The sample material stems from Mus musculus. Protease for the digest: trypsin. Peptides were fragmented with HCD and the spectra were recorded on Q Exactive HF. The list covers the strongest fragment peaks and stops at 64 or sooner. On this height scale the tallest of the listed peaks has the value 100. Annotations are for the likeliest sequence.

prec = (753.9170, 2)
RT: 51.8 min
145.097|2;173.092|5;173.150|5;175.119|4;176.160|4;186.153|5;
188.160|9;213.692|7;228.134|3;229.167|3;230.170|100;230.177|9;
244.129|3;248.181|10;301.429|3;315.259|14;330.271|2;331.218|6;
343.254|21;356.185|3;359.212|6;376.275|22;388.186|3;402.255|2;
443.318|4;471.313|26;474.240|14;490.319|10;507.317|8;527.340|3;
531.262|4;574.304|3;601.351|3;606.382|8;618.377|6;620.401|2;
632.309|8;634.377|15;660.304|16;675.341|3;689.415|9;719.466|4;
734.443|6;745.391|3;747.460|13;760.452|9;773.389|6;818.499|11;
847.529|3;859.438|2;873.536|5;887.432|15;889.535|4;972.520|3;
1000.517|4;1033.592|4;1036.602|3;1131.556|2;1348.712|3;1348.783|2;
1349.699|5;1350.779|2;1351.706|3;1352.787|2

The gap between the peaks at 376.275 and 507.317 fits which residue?
Gap: 131.042 | Match: methionine (M) | Residue mass: 131.040

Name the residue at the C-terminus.
Lysine (K).

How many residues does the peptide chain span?
Residue count: 9.

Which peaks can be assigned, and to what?
376.28	y1+ +K[TMT6plex]
507.32	y2+ +M
620.40	y3+ +L
734.44	y4+ +N
847.53	y5+ +L
1033.59	y7+ +GE
359.21	b1+ +[TMT6plex]-E
474.24	b2+ +D
531.26	b3+ +G
660.30	b4+ +E
773.39	b5+ +L
887.43	b6+ +N
1000.52	b7+ +L
1131.56	b8+ +M
331.22	a1+
632.31	a4+
745.39	a5+
859.44	a6+
972.52	a7+
230.17	whole tag

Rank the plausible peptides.
1. [TMT6plex]-EDGELNLMK[TMT6plex] (confident)
Probable second peptide in the scan: [TMT6plex]-LQYLAAQNK[TMT6plex] (2+, m/z 753.96): b2+ 471.31, y2+ 490.32, y3+ 618.38, b3+ 634.38, y4+ 689.42, b4+ 747.46, y5+ 760.45, b5+ 818.50, y6+ 873.54, b6+ 889.54, y7+ 1036.60